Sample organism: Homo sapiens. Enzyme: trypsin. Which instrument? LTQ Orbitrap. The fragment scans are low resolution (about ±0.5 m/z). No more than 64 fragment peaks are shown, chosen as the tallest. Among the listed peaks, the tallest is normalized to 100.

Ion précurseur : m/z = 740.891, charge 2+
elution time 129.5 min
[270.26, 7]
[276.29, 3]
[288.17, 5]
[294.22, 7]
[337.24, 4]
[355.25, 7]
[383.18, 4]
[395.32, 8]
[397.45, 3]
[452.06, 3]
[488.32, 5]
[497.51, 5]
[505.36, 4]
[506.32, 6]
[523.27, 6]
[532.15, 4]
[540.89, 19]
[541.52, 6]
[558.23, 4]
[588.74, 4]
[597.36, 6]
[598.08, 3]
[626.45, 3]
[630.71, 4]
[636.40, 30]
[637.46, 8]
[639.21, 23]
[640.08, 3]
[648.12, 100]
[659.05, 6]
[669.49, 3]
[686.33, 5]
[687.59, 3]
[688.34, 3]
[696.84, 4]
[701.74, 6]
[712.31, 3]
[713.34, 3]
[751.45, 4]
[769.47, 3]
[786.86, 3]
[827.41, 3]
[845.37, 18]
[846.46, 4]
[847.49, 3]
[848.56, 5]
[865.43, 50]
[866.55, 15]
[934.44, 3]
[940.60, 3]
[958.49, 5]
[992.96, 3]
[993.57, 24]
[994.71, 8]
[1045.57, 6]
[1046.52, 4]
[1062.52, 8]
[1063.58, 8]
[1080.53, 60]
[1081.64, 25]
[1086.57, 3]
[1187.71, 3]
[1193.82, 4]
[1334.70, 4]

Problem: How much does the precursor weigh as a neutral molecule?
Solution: Computed: 1479.767 Da. Method: (m/z − 1.00728) × 2.

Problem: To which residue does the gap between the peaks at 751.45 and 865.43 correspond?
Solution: The separation is 113.98, consistent with asparagine (N) at residue mass 114.04.

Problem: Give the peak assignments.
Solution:
m/z 294.22: y2
m/z 395.32: y3
m/z 523.27: y4
m/z 636.40: y5
m/z 751.45: y6
m/z 865.43: y7
m/z 993.57: y8
m/z 1080.53: y9
m/z 540.89: y9²⁺
m/z 597.36: y10²⁺
m/z 648.12: y11²⁺
m/z 288.17: b3
m/z 488.32: b5
m/z 845.37: b8
m/z 958.49: b9
m/z 1086.57: b10
m/z 1187.71: b11
m/z 1334.70: b12
m/z 505.36: y4-H2O
m/z 506.32: y4-NH3
m/z 1062.52: y9-H2O
m/z 1063.58: y9-NH3
m/z 270.26: b3-H2O
m/z 383.18: b4-H2O
m/z 712.31: b7-H2O
m/z 827.41: b8-H2O
m/z 637.46: y5 iso1
m/z 846.46: b8 iso1
m/z 866.55: y7 iso1
m/z 994.71: y8 iso1
m/z 1081.64: y9 iso1

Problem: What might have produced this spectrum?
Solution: ADTISKNDLQTFK - high, 99%